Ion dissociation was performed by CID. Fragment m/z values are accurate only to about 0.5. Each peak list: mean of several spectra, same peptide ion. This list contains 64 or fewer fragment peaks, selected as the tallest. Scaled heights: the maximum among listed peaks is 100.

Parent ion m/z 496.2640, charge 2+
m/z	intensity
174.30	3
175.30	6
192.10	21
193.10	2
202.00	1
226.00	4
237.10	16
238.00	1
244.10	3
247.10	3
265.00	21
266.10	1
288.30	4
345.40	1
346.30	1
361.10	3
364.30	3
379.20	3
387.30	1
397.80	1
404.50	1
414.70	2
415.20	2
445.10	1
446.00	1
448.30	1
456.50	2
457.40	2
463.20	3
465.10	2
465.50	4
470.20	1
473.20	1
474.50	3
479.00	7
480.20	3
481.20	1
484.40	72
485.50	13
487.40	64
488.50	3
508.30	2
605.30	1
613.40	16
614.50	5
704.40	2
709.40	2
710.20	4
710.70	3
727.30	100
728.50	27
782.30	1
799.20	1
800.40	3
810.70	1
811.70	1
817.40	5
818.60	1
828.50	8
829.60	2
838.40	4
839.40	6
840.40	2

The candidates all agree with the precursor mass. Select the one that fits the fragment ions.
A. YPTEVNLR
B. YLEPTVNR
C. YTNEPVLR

Answer C: YTNEPVLR. Series b and y, matched ions: 6 for A, 4 for B and 15 for C.

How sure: 0.99
Identified fragments: y1 at 175.30, a2 at 237.10, b2-H2O at 247.10, b2 at 265.00, y2 at 288.30, b3-H2O at 361.10, y6++ at 364.30, b3 at 379.20, y4 at 484.40, y4 isotope at 485.50, parent-H2O++ at 487.40, b4 at 508.30, y5 at 613.40, y5 isotope at 614.50, y6-H2O at 709.40, y6 at 727.30, b7-NH3 at 800.40, b7 at 817.40, b7 isotope at 818.60, y7 at 828.50, y7 isotope at 829.60